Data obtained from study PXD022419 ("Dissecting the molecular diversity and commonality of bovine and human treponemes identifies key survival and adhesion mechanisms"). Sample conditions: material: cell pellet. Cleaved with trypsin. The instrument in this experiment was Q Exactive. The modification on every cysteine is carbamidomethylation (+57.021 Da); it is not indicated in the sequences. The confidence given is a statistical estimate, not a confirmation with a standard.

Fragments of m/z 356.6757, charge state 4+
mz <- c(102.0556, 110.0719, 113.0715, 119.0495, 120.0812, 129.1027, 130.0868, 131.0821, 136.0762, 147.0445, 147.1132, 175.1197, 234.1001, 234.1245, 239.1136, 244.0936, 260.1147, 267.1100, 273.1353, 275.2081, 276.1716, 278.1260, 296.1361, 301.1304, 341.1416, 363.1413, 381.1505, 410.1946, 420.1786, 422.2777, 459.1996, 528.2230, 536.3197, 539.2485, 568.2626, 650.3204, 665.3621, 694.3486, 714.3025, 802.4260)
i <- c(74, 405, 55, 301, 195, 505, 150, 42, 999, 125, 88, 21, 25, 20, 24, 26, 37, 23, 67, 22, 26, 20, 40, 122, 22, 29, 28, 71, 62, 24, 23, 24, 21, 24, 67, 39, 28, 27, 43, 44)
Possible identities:
- YGTHYHENFKK 0.99
Modifications: none
Chemical formula: C66H90N18O18
Intensity explained: 75%
Bond coverage: 7 of 10
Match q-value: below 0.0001
Neutral mass: 1422.674 Da
Order not fixed by the main ion series: Y1-H4
Labelled peaks: 147.1132: y(1); 275.2081: y(2); 422.2777: y(3); 536.3197: y(4); 665.3621: y(5); 802.4260: y(6); 459.1996: b(4); 129.1027: y(1)-H2O; 130.0868: y(1)-NH3; 239.1136: int. TH; 244.0936: int. EN; 267.1100: int. HE; 273.1353: int. HY-CO; 276.1716: int. FK; 278.1260: int. GTH-H2O; 296.1361: int. GTH; 301.1304: int. HY; 363.1413: int. HEN-H2O; 381.1505: int. HEN; 528.2230: int. HENF; 102.0556: imm. E; 110.0719: imm. H; 120.0812: imm. F; 136.0762: imm. Y